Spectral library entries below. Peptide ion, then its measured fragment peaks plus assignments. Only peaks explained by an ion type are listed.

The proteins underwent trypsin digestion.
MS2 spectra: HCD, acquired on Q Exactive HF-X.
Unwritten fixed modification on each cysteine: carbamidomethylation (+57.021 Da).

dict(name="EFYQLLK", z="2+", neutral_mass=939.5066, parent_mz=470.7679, m_z=[101.073,102.057,120.083,129.104,130.088,136.078,147.115,199.184,227.178,242.153,242.190,249.127,259.111,260.201,277.123,292.133,324.197,332.709,355.240,373.286,405.218,422.178,439.206,483.336,484.321,501.348,550.239,647.384,664.412], rel=[10,6,46,33,25,100,52,14,12,3,3,26,6,26,4,34,4,7,4,27,14,11,6,7,23,18,6,4,36], ann=["imm. Q","a1","imm. F","y1-18","y1-17","imm. Y","y1","internal LL-28","internal LL","internal QL","y2-18","a2","b2-18","y2","b2","internal YQ","y5-17(2+)","y5(2+)","internal QLL","y3","internal YQL","b3-18","internal FYQ","y4-18","y4-17","y4","b4-18","y5-17","y5"])
P(correct): 0.99

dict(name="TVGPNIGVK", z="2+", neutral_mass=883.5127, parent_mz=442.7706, m_z=[129.104,130.088,147.115,173.131,183.115,201.126,258.148,269.129,303.208,416.295,627.392,684.413], rel=[18,6,11,100,18,19,6,7,9,5,6,57], ann=["y1-18","y1-17","y1","a2","b2-18","b2","b3","internal GPN","y3","y4","y6","y7"])
P(correct): 0.99

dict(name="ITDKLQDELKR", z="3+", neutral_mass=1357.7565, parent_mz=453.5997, m_z=[175.122,187.146,215.142,440.257,458.267,515.314,528.322,545.350,572.827,614.346,623.353,660.377,788.437,901.523], rel=[44,29,19,10,18,41,16,12,35,14,100,25,45,39], ann=["y1","a2","b2","b4-18","b4","y8(2+)","y4-17","y4","y9(2+)","y10-18(2+)","y10(2+)","y5","y6","y7"])
P(correct): 0.99

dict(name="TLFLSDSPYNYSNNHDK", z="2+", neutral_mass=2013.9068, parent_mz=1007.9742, m_z=[120.083,147.115,187.147,215.142,362.212,399.202,463.225,475.300,626.276,627.292,669.801,714.326,764.393,770.827,827.370,877.391,900.909,991.432,1234.539,1251.558,1338.589,1453.613,1523.630,1540.652,1653.744], rel=[30,10,75,100,94,9,10,11,9,9,8,24,8,12,15,16,18,14,13,64,32,20,9,38,11], ann=["imm. F","y1","a2","b2","b3","y3","internal FLSD","b4","y10(2+)","y5","y11(2+)","y6","b7","y13(2+)","y14(2+)","y7","y15(2+)","y8","y10-17","y10","y11","y12","y13-17","y13","y14"])
P(correct): 0.99